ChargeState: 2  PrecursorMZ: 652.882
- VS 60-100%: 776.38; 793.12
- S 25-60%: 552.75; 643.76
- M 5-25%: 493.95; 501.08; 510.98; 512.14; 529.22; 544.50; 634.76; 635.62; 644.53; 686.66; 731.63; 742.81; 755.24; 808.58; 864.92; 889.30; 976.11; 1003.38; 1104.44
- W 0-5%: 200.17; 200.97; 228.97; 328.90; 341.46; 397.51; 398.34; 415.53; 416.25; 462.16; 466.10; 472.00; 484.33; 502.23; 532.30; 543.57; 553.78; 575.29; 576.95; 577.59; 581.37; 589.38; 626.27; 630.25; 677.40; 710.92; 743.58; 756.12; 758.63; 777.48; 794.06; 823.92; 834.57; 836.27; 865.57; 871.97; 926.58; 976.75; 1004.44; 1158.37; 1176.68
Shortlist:
  SLTNIPFVTGKK (confidence 0.99)
Monoisotopic mass: 1303.7500 Da | Share of listed intensity explained: 50% | Backbone bonds with an ion: 7 of 11 | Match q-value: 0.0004 | Protein: Phosphoserine aminotransferase (serC, A0A2T5IN74) | Residues: 292-303 | Residues whose order the peaks leave open: S1-L2, V8-K11
Fragment annotation: {"776.38": "y7", "643.76": "precursor-H2O^2", "552.75": "y10^2", "755.24": "b7-H2O", "529.22": "b5", "512.14": "b5-NH3", "1003.38": "y9", "889.30": "y8", "501.08": "a5", "1104.44": "y10", "510.98": "b5-H2O", "532.30": "y5", "200.97": "b2", "1158.37": "b11", "1004.44": "y9 iso1", "777.48": "y7 iso1", "626.27": "b6"}

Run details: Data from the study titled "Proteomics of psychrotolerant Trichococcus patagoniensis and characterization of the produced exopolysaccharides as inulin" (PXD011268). Sample organism: Trichococcus patagoniensis. Conditions of this sample: strain: DSM 18806T; material: cells; treatment: growth at 30 °C; extract: French press lysate, in-gel tryptic digest; fraction: gel slice b. Enzymatic digestion was performed using trypsin. Instrument: LTQ Orbitrap; fragmentation: CID. MS2 resolution: low (0.5 m/z tolerance).